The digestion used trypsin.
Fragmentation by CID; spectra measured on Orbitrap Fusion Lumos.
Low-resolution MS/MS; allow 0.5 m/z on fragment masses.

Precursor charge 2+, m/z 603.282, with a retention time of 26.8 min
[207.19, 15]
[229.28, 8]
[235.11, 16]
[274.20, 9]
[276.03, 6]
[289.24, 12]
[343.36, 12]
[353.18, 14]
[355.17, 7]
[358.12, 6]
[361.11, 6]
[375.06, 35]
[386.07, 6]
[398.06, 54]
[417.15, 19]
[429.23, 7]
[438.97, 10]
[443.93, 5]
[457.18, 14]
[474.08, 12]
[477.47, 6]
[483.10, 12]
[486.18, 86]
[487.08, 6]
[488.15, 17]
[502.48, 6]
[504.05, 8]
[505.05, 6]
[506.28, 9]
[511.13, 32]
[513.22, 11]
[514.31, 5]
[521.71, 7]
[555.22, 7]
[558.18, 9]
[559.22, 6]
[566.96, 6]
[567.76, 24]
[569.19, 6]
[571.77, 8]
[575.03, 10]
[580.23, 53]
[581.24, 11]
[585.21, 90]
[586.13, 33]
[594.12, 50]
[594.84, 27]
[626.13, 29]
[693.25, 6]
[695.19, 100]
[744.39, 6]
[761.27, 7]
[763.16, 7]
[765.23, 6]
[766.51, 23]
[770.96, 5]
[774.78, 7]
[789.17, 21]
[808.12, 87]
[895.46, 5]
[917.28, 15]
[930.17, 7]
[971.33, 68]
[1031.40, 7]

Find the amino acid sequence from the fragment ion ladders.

The precursor is at m/z 603.282, its charge is 2+, and its neutral mass is 1204.549 Da.

y ladder as read from the C-terminus, with water plus a proton (19.018) as the base:
y2 289.24: +270.22 = possibly N + R
y3 417.15: +127.91 = K/Q
y4 580.23: +163.08 = Y
y5 695.19: +114.96 = D
y6 808.12: +112.93 = L/I
y7 971.33: +163.21 = Y
The whole peptide (MH+) lies 234.23 above the last y ion, matching possibly A + Y, or F + S, or H + P, or M(+15.99) + S

The b-ion series, read from the N-terminus, with a start of 1.007 (one proton):
b2 235.11: +234.10 = possibly A + Y, or F + S, or H + P, or M(+15.99) + S
b3 398.06: +162.95 = Y
b4 511.13: +113.07 = L/I
b5 626.13: +115.00 = D
b6 789.17: +163.04 = Y
b7 917.28: +128.11 = K/Q
b8 1031.40: +114.12 = N
Last b -> MH+ - H2O (whole peptide): 156.15 = R

Putting the steps together: [234.10]YLDY(K/Q)NR. This is not a full sequence. Read L as L or I.

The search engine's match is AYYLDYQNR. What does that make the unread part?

234.10 = AY (calculated 234.100)
Its calculated mass is 1204.551 Da, and the precursor gives 1204.549.

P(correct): 99%
Ions assigned: y2 = 289.24 | y3 = 417.15 | y4 = 580.23 | y5 = 695.19 | y6 = 808.12 | y7 = 971.33 | y7++ = 486.18 | y8++ = 567.76 | b2 = 235.11 | b3 = 398.06 | b4 = 511.13 | b5 = 626.13 | b6 = 789.17 | b7 = 917.28 | b8 = 1031.40 | a4 = 483.10 | a6 = 761.27 | prec-H2O++ = 594.12 | y4 isotope = 581.24